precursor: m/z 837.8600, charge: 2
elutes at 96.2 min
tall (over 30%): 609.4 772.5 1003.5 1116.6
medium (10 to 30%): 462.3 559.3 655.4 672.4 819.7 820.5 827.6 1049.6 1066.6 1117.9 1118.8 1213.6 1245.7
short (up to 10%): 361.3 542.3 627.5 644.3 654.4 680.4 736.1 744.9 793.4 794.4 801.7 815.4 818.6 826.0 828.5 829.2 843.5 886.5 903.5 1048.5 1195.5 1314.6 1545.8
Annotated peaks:
  361.3 y3 +ADR
  462.3 y4 +T
  609.4 y5 +F
  772.5 y6 +Y
  843.5 y7 +A
  1003.5 y8 +C(+57.02)
  1116.6 y9 +I
  1245.7 y10 +E
  680.4 y11++ +N
  744.9 y12++ +E
  559.3 b5
  672.4 b6 +I
  903.5 b8 +C(+57.02)A
  1066.6 b9 +Y
  1213.6 b10 +F
  1314.6 b11 +T
  736.1 y12-H2O++
  793.4 y13-H2O++
  542.3 b5-NH3
  654.4 b6-H2O
  655.4 b6-NH3
  815.4 b7-NH3
  886.5 b8-NH3
  1048.5 b9-H2O
  1049.6 b9-NH3
  1195.5 b10-H2O
  644.3 a6
  829.2 p-H2O++
Peptide call: ADENEIC(+57.02)AYFTADR [99%]
PTMs: carbamidomethylation on C7
Precursor error: +3.8 ppm
Share of listed intensity explained: 80%
Cleavages seen: 10 of 13
Protein: Surfactin synthase subunit 2 (srfAB, Q04747)
Location: 895-908
Protein's organism: Bacillus subtilis
Neutral mass: 1673.705 Da
Order not fixed by the main ion series: A1-D2, A12-R14

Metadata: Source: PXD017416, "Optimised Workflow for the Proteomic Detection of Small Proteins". Organism: Bacillus subtilis subsp. subtilis str. 168. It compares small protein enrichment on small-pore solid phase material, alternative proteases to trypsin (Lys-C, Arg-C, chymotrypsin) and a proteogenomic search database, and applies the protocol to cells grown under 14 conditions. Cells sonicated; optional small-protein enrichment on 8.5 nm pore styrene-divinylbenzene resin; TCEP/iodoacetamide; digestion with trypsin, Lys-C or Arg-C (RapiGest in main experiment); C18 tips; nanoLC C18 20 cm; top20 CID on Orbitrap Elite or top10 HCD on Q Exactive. Sample details: strain: 168 trp+; material: cells; extract: trypsin digest; method: LTQ Orbitrap Elite, CID. Cleaved with trypsin. Precursors were fragmented using CID. Fragments were measured at unit resolution, so match them within 0.5 m/z.